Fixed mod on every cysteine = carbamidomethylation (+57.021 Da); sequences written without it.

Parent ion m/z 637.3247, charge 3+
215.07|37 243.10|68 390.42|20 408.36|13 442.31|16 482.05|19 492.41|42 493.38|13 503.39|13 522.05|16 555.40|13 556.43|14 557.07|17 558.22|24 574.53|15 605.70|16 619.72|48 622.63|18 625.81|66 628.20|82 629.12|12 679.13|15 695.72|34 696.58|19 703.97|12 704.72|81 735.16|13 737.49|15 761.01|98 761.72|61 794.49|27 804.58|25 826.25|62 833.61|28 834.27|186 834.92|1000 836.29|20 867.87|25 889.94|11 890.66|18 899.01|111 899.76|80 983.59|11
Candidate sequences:
- IEFLQSHENQEIYQK(+4) (0.99)
Mods: a SILAC label on K15 | Elemental formula: C85H124[2H]4N22O28 | Share of listed intensity explained: 24% | Bonds covered: 4 of 14 | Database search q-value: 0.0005 | Neutral mass: 1908.952 Da | Order taken from the database: Q5-K15
Peak identities:
mz,ion
215.07,a2
243.10,b2
704.72,y11++
761.01,y12++
794.49,y6-H2O
834.27,y13++
899.01,y14++

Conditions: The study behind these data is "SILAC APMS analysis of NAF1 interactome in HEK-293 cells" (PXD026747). Taxonomy: Homo sapiens. Sample details: strain: Flp-In T-REx 293; material: cells; time: 3 h induction. Protein digestion was performed with trypsin. Data acquired on LTQ Orbitrap Elite. Fragment masses are of low resolution, good to about 0.5 m/z.